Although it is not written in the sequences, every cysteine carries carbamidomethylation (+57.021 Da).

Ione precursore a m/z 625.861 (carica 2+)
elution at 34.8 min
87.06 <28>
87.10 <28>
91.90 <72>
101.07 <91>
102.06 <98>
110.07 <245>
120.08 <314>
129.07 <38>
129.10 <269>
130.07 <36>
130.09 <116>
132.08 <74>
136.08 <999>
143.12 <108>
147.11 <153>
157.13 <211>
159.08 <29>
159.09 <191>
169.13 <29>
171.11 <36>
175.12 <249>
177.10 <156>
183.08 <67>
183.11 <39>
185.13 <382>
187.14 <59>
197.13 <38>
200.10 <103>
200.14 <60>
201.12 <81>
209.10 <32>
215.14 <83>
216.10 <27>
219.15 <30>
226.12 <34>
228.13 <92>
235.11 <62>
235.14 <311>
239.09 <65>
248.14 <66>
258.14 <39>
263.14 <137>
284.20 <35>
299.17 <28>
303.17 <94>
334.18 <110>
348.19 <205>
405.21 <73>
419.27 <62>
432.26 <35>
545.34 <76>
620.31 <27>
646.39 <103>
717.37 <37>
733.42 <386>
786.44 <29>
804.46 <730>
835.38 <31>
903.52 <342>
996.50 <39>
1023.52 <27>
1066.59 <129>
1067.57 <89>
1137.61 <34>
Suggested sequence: IAYVASTLSAVR
Posterior probability: 0.99
Calculated monoisotopic mass: 1249.7030 Da
Bonds covered: 8 of 11
Neutral mass: 1249.707 Da
Marked peaks:
136.08,imm(Y)
143.12,internal VA-CO
157.13,a2
171.11,internal VA
175.12,y1
183.11,internal LS-H2O
185.13,b2
187.14,internal TL-CO
197.13,internal TL-H2O
201.12,internal LS
215.14,internal TL
235.11,internal AY
235.14,internal YV-CO
258.14,internal VAS
263.14,internal YV
334.18,internal AYV
348.19,b3
405.21,internal AYVA
432.26,y4
545.34,y5
646.39,y6
733.42,y7
786.44,y8-H2O
804.46,y8
903.52,y9
1066.59,y10

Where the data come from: Digest: trypsin. Spectra were recorded on Q Exactive HF using HCD fragmentation.